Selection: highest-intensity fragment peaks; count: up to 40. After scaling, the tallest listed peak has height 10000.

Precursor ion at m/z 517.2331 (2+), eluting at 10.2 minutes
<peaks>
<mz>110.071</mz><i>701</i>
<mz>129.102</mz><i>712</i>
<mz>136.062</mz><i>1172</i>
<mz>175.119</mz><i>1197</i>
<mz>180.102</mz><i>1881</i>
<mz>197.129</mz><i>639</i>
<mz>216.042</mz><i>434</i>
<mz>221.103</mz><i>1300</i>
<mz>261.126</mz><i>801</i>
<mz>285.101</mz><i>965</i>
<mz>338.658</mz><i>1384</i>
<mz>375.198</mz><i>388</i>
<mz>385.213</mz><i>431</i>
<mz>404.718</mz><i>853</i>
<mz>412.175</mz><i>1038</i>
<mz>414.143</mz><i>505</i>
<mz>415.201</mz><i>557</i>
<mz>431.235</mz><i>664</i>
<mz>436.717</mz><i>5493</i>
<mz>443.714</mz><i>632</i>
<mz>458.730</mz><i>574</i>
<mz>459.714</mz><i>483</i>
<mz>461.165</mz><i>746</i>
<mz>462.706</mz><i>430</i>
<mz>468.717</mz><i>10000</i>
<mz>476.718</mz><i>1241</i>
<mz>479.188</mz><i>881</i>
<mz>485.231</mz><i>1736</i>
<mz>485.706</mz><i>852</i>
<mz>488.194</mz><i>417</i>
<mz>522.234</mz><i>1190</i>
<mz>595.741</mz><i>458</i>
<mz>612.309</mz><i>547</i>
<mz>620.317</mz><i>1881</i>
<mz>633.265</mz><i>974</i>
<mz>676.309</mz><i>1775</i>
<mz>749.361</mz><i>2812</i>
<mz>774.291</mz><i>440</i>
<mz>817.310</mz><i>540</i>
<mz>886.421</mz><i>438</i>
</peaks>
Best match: M(+15.99)HESVMQR
Match confidence: 0.98
Modifications: oxidation on M1 | Chemical formula: C40H68N14O14S2 | Calculated mass: 1032.4481 Da | Precursor error: +3.4 ppm | Bond coverage: 4 of 7 | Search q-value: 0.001 | From protein: 2-oxoglutarate dehydrogenase E1 component (sucA, Q9I3D3) | Position in protein: 1-8 | Taxon: Pseudomonas aeruginosa | Measured neutral mass: 1032.452 Da | Order not fixed by the main ion series: S4-Q7
Labelled peaks: {"110.071": "imm. H", "175.119": "y1", "221.103": "b2-CH4SO", "285.101": "b2", "414.143": "b3", "443.714": "y7^2+", "485.231": "prec-CH4SO^2+", "620.317": "y5", "749.361": "y6", "886.421": "y7"}

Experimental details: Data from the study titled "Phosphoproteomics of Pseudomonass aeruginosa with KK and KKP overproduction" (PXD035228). Derived from Pseudomonas aeruginosa PAO1. Conditions of this sample: strain: PAO1; genotype: overexpression of pfkA-pfkB-pfpC (KKP) from pHERD20T; treatment: L-arabinose induction; medium: LB with ampicillin. Digestion: trypsin. Spectra were acquired by HCD fragmentation; the instrument was Q Exactive HF.